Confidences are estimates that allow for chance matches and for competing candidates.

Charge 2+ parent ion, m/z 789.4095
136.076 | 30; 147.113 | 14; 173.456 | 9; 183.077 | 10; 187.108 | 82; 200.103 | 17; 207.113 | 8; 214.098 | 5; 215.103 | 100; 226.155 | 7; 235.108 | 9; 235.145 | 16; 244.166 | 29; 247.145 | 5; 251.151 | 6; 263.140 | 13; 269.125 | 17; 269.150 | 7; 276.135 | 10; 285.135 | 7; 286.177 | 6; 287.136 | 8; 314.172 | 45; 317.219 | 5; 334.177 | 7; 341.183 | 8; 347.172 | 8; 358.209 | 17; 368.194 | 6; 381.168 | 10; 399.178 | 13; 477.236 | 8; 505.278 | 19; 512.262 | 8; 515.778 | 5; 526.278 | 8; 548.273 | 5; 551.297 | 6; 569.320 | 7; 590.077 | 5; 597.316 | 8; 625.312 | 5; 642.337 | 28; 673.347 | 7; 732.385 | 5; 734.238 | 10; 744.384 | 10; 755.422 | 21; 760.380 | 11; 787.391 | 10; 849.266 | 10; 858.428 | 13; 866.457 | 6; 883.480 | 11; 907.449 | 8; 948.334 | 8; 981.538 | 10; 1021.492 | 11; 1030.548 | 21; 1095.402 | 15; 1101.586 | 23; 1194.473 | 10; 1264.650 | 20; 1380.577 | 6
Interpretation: DVVYAFQLHFNPK
How sure: firm
Modified residues: none
Molecular formula: C76H108N18O19
Monoisotopic mass: 1576.8038 Da
Precursor error: +0.4 ppm
Share of listed intensity explained: 70%
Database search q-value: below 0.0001
Taxon: Fusobacterium nucleatum
Observed mass: 1576.804 Da
Order taken from the database: D1-V2
What each peak is: 136.076 = imm(Y), 147.113 = y1, 187.108 = a2, 207.113 = int. YA-CO, 215.103 = b2, 226.155 = y2-H2O, 235.108 = int. YA, 235.145 = int. VY-CO, 244.166 = y2, 251.151 = int. LH, 263.140 = int. VY, 276.135 = int. FQ, 285.135 = int. HF, 286.177 = a3, 314.172 = b3, 334.177 = int. VYA, 341.183 = y3-NH3, 347.172 = int. AFQ, 358.209 = y3, 399.178 = int. HFN, 477.236 = b4, 505.278 = y4, 512.262 = int. LHFN, 515.778 = y8++, 526.278 = int. FQLH, 548.273 = b5, 551.297 = y9++, 625.312 = y5-NH3, 642.337 = y5, 755.422 = y6, 866.457 = y7-NH3, 883.480 = y7, 1030.548 = y8, 1101.586 = y9, 1264.650 = y10

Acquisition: Biological source: Fusobacterium nucleatum subsp. nucleatum ATCC 23726. Sample details: strain: ATCC 23726; material: cells; genome: NZ_CP028109.1. The peptides come from proteins digested with trypsin. MS2 spectra: HCD, acquired on Orbitrap Fusion.